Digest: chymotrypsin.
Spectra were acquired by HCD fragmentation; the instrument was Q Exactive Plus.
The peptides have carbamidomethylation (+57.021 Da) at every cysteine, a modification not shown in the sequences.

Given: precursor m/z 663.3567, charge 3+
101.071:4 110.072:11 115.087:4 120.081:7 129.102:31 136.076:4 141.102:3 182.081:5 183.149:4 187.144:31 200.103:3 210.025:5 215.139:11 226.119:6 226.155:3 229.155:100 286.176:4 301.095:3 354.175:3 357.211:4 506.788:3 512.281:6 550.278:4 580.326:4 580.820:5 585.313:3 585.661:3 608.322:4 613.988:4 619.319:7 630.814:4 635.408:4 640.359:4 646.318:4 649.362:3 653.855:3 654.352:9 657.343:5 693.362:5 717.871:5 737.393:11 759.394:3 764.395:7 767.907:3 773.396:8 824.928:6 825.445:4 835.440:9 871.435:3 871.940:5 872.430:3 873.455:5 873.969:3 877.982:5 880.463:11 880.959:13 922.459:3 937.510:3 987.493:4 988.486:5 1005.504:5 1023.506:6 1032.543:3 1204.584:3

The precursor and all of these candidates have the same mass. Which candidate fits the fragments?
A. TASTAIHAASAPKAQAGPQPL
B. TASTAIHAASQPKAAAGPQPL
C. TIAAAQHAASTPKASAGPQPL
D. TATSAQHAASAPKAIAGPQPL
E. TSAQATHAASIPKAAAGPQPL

Select C (TIAAAQHAASTPKASAGPQPL). Count the b and y ions that match: 5 for A, 5 for B, 11 for C, 4 for D and 4 for E.

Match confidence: 0.99
Explained peaks:
- imm Q, 101.071
- imm H, 110.072
- a2, 187.144
- AQ internal, 200.103
- b2, 215.139
- PQ internal, 226.119
- PK internal, 226.155
- y2, 229.155
- b3, 286.176
- AGPQ internal, 354.175
- b4, 357.211
- PKASAG internal, 512.281
- parent-H2O^3, 657.343
- b7, 693.362
- b17-NH3^2, 759.394
- b8, 764.395
- b17^2, 767.907
- b9, 835.440
- b19-NH3^2, 871.940
- b19^2, 880.463
- b19^2 13C, 880.959
- b10, 922.459
- b11-H2O, 1005.504
- b11, 1023.506